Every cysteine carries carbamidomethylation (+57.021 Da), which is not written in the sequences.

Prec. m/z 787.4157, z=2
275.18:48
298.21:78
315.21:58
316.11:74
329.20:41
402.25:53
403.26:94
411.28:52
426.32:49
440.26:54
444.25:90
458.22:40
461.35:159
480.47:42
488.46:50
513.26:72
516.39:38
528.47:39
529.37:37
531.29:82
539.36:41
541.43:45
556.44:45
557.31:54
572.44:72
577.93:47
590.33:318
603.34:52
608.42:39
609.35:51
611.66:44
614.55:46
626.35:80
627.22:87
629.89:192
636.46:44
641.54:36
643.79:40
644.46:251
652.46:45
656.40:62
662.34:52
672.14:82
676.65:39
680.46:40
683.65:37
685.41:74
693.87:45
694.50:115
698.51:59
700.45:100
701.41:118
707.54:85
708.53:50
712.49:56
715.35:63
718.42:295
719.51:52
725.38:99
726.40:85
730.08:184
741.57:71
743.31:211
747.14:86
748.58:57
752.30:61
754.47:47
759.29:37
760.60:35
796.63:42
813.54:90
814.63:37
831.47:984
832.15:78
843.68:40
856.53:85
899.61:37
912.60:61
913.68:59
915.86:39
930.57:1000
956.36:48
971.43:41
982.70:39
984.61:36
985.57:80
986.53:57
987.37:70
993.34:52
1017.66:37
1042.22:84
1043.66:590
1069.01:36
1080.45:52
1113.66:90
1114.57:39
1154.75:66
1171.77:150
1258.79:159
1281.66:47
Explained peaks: y7 (930.57) | y6 (831.47) | y8 (1043.66) | y4 (590.33) | y5 (718.42) | b6 (644.46) | b7 (743.31) | y10^2 (629.89) | y12^2 (730.08) | y3 (461.35) | y10 (1258.79) | y9 (1171.77) | y5-17 (701.41) | y11^2 (694.50) | y5-18 (700.45) | b7-18 (725.38) | b4 (403.26) | b10 (1113.66) | y3-17 (444.25) | y6-18 (813.54) | b6-17 (627.22) | b8 (856.53) | b5 (531.29) | b6-18 (626.35) | b3-18 (298.21) | b3 (316.11) | y4-18 (572.44) | b5-18 (513.26) | y9-17 (1154.75) | y7-18 (912.60) | y5+i (719.51) | y2 (275.18) | b11-18 (1281.66) | b10+i (1114.57) | y6-18+i (814.63) | b9 (984.61)
Best match: DAESQLVLQEWKK [high, 99%]
Modifications: none
Chemical formula: C70H112N18O23
Measured neutral mass: 1572.817 Da
Order taken from the database: none

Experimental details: Species in the dataset: Mus musculus and Rattus norvegicus. Recorded for this sample: material: brain membrane fraction; treatment: affinity purification with anti-NRX1A; method: Orbitrap Elite, CID top10. The proteins had been digested by trypsin. The fragment scans are low resolution (about ±0.5 m/z).